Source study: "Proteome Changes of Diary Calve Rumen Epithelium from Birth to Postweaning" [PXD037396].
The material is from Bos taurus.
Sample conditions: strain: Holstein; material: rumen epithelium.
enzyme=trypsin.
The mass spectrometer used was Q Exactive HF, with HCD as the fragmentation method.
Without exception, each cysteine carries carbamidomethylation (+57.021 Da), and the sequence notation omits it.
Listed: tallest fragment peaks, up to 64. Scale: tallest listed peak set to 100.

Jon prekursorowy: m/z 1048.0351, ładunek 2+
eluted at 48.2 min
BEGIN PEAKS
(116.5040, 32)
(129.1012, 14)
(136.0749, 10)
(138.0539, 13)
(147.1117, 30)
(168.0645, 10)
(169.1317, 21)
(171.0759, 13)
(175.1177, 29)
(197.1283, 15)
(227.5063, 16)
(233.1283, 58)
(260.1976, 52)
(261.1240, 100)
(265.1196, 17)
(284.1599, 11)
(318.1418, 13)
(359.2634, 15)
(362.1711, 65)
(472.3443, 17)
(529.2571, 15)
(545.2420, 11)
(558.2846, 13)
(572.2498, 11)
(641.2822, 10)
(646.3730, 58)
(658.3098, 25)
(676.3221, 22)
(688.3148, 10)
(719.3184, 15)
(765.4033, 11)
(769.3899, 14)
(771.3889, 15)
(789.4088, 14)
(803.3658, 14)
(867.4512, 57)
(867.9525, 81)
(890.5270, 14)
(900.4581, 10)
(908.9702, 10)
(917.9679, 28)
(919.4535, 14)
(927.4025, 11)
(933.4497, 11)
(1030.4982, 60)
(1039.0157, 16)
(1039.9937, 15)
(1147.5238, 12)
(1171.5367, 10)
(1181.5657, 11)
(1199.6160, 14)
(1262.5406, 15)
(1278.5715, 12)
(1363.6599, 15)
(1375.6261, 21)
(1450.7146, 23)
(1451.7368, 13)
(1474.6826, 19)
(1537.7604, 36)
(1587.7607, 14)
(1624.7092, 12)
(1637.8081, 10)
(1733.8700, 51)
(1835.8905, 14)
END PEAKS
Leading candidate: PYTPVSSDDDKGFVDLVIK, confident
Precursor mass error: +1.7 ppm
Intensity explained: 55%
Bond coverage: 10 of 18
Order not shown by the fragments: P1-Y2, P4-V5, S7-K11, F13-D15
Matched peaks:
ion	m/z
y1	147.1117
y2	260.1976
y3	359.2634
y4	472.3443
y8	890.5270
y13	1450.7146
y14	1537.7604
y14 2+	769.3899
y16	1733.8700
y16 2+	867.4512
y17 2+	917.9679
b2	261.1240
b3	362.1711
b5	558.2846
b12	1262.5406
b17	1835.8905
y1-H2O	129.1012
y17-H2O 2+	908.9702
b15-H2O 2+	803.3658
a2	233.1283
parent-H2O 2+	1039.0157
internal PV-CO	169.1317
internal PV	197.1283
internal PVS	284.1599
Imm-Y	136.0749
y16 2+ isotope	867.9525